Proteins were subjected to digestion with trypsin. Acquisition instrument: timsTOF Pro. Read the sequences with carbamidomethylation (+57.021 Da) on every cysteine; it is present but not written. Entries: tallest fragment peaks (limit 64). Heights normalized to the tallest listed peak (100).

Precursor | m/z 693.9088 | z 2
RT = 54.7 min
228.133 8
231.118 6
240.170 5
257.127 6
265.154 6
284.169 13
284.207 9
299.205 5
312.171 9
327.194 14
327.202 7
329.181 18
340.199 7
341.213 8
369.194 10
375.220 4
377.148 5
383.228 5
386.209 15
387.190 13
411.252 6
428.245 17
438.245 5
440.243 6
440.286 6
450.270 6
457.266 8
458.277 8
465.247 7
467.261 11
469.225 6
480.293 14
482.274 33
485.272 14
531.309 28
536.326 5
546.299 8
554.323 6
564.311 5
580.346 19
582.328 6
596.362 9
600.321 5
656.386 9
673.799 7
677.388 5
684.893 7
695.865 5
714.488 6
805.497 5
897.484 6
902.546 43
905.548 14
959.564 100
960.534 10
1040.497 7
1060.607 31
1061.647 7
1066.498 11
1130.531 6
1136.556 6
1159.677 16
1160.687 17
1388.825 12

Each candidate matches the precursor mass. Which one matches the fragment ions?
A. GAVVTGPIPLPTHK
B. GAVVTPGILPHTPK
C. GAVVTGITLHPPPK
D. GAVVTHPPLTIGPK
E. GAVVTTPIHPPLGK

Choice A, GAVVTGPIPLPTHK.

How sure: confident
Marked peaks: 959.564 -> y9, 902.546 -> y8, 482.274 -> y4, 1060.607 -> y10, 580.346 -> y11^2, 428.245 -> b5, 1160.687 -> y11 13C, 1159.677 -> y11, 480.293 -> y9^2, 485.272 -> b6, 905.548 -> b10, 284.169 -> y2, 467.261 -> b6-H2O, 656.386 -> y13-H2O^2, 228.133 -> b3, 546.299 -> PLPTH internal, 327.202 -> b4, 465.247 -> y4-NH3, 684.893 -> prec-H2O^2, 582.328 -> b7, 805.497 -> y7, 299.205 -> a4, 564.311 -> b7-H2O, 677.388 -> b8-H2O